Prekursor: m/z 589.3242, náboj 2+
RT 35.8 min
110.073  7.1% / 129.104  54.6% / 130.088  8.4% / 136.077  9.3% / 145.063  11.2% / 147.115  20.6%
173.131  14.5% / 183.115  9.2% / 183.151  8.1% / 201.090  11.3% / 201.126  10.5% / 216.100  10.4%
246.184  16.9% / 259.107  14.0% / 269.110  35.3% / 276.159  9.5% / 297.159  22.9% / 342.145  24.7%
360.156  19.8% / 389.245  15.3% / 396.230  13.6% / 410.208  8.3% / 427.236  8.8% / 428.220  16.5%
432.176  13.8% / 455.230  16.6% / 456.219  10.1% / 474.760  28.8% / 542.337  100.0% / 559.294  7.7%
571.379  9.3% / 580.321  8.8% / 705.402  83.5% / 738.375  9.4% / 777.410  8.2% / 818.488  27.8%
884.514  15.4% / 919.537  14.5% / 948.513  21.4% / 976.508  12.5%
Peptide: SGNTIYPAQVK
Est. probability: 50%
Close rivals: SGNTLYPAQVK (prob. 50%)
These differ only by I and L, which have the same mass.
Measured neutral mass: 1176.634 Da
Annotated peaks under the best match: 129.104 [y1-18]; 130.088 [y1-17]; 136.077 [imm(Y)]; 145.063 [b2]; 147.115 [y1]; 216.100 [internal NT]; 246.184 [y2]; 259.107 [b3]; 297.159 [internal PAQ]; 342.145 [b4-18]; 360.156 [b4]; 396.230 [internal PAQV]; 455.230 [b5-18]; 456.219 [b5-17]; 542.337 [y5]; 580.321 [parent-18(2+)]; 705.402 [y6]; 818.488 [y7]; 919.537 [y8]

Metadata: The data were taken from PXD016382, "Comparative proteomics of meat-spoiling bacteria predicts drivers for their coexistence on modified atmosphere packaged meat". Conditions of this sample: material: bacterial cells; medium: meat simulation medium; time: exponential growth phase. Enzyme: trypsin. The mass spectrometer used was Q Exactive HF-X, with HCD as the fragmentation method.